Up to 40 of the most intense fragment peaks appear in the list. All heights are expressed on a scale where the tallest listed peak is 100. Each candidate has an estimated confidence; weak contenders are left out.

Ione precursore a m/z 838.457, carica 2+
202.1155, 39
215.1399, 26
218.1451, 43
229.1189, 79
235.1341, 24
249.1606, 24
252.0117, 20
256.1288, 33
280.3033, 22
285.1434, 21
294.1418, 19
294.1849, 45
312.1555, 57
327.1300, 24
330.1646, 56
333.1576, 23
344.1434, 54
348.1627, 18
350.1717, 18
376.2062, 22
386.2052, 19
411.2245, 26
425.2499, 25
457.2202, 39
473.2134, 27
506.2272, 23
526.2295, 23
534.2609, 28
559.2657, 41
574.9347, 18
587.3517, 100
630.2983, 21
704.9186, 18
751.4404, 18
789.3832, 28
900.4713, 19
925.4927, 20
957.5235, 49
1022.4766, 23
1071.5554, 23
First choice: ELSILYGGVGPTTIGAK
Est. probability: 60%
Other contenders: something else - 40%
Measured neutral mass: 1674.899 Da
Matched peaks:
215.1399	a2
312.1555	b3-H2O
330.1646	b3
957.5235	y11

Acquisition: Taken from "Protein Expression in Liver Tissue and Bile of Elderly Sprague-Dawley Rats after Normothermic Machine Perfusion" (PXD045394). Biological source: Rattus norvegicus. The digest was prepared with trypsin. Note that the instrument was impact II.